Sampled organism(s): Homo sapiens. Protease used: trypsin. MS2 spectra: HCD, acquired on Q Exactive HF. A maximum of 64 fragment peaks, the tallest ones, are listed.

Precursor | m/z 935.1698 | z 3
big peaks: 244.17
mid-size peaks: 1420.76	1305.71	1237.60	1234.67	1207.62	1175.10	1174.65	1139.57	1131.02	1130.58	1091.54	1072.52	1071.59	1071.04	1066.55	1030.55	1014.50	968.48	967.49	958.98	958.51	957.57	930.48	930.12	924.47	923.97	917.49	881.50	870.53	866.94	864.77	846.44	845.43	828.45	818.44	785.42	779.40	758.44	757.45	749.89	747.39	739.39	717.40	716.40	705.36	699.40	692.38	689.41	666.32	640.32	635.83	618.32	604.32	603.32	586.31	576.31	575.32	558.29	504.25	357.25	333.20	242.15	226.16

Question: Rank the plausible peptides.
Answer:
1. IQFHNVK(+14.02)PEYLDAYNSLTEAVLPK | 85%
2. something unlisted | 15%

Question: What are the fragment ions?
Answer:
242.15  b2
244.17  y2
357.25  y3
635.83  b10(2+)
640.32  b5
692.38  b11(2+)
739.39  b6
749.89  b12(2+)
757.45  y7
785.42  b13(2+)
866.94  b14(2+)
870.53  y8
881.50  b7
923.97  b15(2+)
924.47  b15(2+) M+1
957.57  y9
958.98  b16-NH3(2+)
967.49  b16(2+)
1071.59  y10
1130.58  y20-H2O(2+)
1234.67  y11
1305.71  y12
1420.76  y13

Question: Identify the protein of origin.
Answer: Protein NipSnap homolog 1 (NIPSNAP1, Q9BPW8), residues 74 to 97.

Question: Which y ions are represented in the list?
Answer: y2, y3, y7, y8, y9, y10, y11, y12 and y13.

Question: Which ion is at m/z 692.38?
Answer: The peak at m/z 692.38 belongs to b11(2+), i.e. the first 11 residues (IQFHNVKPEYL), charge 2+.